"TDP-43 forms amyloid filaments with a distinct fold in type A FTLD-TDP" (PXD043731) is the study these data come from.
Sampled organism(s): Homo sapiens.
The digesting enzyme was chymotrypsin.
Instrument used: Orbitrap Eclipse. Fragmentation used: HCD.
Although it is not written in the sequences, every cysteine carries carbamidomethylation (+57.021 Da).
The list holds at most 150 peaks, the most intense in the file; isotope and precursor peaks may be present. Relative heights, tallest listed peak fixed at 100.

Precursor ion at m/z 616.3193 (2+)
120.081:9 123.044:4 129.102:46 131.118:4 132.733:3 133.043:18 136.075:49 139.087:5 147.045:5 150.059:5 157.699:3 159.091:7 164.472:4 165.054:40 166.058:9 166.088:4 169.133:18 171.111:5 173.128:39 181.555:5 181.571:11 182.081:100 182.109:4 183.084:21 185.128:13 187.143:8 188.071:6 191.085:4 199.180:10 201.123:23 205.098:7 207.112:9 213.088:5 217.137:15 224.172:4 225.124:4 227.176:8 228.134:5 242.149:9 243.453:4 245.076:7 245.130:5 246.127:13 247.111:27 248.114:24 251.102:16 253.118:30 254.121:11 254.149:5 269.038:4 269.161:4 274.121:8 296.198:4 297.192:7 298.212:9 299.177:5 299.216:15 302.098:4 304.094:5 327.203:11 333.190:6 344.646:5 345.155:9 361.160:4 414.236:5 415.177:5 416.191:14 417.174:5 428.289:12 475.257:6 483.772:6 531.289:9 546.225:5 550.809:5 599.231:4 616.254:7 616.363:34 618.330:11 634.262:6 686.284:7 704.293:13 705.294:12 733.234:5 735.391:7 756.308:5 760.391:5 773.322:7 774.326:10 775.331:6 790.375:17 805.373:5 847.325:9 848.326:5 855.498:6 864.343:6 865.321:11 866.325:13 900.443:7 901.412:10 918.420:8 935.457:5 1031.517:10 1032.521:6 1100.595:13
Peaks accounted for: y1 +W at 205.098; y2 +K at 333.190; y4 +PT at 531.289; y5 +S at 618.330; y7 +GD at 790.375; y8 +Q at 918.420; y9 +L at 1031.517; b2 +SI at 201.123; y8-NH3 at 901.412; b3-H2O at 296.198; a2 at 173.128; Imm-W at 159.091; y9 isotope at 1032.521
Top hit: SILQGDSPTKW [0.99]
Modifications: none | Error: -0.3 ppm | Intensity explained: 14% | Source protein: U2 snRNP-associated SURP motif-containing protein (U2SURP, O15042) | Residues whose order the peaks leave open: S1-I2, G5-D6, P8-T9